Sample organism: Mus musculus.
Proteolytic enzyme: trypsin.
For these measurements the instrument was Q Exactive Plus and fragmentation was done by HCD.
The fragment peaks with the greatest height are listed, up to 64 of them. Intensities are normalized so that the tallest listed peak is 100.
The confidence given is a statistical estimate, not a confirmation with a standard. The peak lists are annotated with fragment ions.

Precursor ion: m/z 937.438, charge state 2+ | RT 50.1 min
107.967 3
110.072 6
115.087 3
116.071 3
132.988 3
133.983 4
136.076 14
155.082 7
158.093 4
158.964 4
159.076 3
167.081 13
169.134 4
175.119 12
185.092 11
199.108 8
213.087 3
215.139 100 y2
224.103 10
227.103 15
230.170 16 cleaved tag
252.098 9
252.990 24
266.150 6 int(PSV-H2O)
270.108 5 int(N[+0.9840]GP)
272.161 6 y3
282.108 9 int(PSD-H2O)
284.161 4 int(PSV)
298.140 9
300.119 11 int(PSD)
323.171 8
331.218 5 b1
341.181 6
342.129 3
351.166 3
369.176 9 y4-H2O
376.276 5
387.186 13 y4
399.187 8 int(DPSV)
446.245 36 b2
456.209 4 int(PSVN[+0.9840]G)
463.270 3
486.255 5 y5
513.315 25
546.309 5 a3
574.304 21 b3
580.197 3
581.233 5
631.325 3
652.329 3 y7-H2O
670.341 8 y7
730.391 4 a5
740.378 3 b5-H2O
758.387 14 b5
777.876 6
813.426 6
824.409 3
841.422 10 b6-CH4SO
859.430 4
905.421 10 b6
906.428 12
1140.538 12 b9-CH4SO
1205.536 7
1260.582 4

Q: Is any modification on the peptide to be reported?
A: Yes, the peptide has a TMT 6/10/11-plex tag on the N-terminus, oxidation on M6 and deamidation on N13.

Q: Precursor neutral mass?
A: Evaluating 2 × (m/z − 1.00728) gives 1872.861 Da.

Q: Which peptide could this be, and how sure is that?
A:
1. [+229.1629]-TDQPSM[+15.9949]PSDPSVN[+0.9840]GPV (prob. 98%)

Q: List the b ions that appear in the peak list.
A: b1, b2, b3, b5 and b6.

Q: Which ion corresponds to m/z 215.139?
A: You are looking at y2 at m/z 215.139, which corresponds to the last 2 residues (PV), charge 1+.

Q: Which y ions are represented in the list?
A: y2, y3, y4, y5 and y7.

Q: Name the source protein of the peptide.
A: Serine/threonine-protein phosphatase 6 regulatory subunit 3 (Ppp6r3, Q922D4), residues 829 to 844.